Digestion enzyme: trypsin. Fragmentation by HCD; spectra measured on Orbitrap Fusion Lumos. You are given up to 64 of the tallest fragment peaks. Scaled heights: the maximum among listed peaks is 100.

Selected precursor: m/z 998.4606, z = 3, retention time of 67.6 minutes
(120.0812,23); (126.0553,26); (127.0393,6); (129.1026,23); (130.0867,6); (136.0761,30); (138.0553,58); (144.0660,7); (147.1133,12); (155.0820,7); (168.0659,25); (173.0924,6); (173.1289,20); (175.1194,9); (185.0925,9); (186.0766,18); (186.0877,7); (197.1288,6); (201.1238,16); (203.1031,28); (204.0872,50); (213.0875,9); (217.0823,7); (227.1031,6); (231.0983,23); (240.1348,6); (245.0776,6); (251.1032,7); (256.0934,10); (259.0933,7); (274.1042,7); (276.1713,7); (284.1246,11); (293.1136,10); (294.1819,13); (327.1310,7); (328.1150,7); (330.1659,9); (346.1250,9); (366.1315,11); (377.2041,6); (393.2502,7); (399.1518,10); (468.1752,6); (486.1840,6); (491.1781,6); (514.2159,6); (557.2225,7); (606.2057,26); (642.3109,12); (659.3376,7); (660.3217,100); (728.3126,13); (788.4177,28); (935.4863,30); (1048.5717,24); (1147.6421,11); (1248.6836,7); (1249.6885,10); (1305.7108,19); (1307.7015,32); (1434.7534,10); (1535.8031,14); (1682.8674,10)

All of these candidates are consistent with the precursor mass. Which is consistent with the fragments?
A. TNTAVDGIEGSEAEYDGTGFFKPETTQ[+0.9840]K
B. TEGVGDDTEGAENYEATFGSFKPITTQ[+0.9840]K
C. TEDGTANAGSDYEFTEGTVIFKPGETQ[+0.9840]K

Candidate C.

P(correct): 98%
Interpreted peaks: 660.32 (y6); 136.08 (imm Y); 935.49 (y8); 788.42 (y7); 203.10 (a2); 1048.57 (y9); 231.10 (b2); 129.10 (y1-18); 120.08 (imm F); 173.13 (internal TV-28); 1305.71 (y12); 201.12 (internal TV); 1535.80 (y14); 642.31 (y6-18); 147.11 (y1); 366.13 (internal SDY); 284.12 (internal PGE); 1147.64 (y10); 1434.75 (y13); 256.09 (internal DGT-18); 1249.69 (y11 iso1); 293.11 (internal YE); 1682.87 (y15); 213.09 (b2-18); 346.13 (b3); 276.17 (internal FK); 557.22 (b6-18); 155.08 (internal PG); 1248.68 (y11); 328.12 (b3-18); 217.08 (internal ED-28); 274.10 (internal DGT); 186.09 (internal AN); 245.08 (internal ED); 514.22 (internal PGETQ[+0.9840]); 130.09 (y1-17); 486.18 (b5-18); 377.20 (y3); 173.09 (internal TA)